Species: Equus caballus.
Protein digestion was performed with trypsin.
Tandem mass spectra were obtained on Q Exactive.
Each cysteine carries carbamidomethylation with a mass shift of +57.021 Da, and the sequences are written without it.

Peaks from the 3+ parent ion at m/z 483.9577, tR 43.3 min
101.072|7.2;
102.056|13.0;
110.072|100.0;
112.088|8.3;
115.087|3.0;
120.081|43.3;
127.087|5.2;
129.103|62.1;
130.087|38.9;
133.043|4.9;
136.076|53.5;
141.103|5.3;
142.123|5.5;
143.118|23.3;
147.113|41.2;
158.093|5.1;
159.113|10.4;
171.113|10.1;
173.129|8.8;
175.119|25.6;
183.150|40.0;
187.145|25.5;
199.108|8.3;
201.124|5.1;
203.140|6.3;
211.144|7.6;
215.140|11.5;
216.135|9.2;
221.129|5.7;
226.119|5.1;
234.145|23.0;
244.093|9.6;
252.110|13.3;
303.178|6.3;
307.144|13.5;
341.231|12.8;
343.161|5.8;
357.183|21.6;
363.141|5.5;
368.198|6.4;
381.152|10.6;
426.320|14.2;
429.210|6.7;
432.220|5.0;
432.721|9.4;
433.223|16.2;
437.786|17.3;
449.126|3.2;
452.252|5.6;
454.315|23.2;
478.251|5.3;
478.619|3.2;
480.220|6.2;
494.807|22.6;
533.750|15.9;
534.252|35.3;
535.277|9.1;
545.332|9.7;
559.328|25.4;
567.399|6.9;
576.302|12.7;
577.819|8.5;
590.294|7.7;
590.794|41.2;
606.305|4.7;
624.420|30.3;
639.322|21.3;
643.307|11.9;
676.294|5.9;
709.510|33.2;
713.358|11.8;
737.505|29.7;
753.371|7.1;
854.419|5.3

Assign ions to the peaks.
y(1) 147.113; y(2) 234.145; y(5) 576.302; y(6) 713.358; y(6)^2 357.183; b(3) 341.231; b(4) 454.315; b(5) 567.399; b(6) 624.420; b(7) 737.505; b(8)^2 437.786; b(9)^2 494.807; b(10)^2 559.328; y(1)-H2O 129.103; y(1)-NH3 130.087; y(2)-H2O 216.135; b(2)-NH3^2 127.087; a(4) 426.320; a(7) 709.510; int(NEV) 343.161; int(HNE-H2O) 363.141; int(HNE) 381.152; int(HNEV) 480.220; imm(E) 102.056; imm(H) 110.072; imm(R-NH3) 112.088

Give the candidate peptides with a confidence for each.
- RLAILGIHNEVSK, probability 99%

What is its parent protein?
Actinin alpha 1 (ACTN1, A0A3Q2I0A5), residues 565 to 577.

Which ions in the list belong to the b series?
b3, b4, b5, b6, b7, b8, b9 and b10.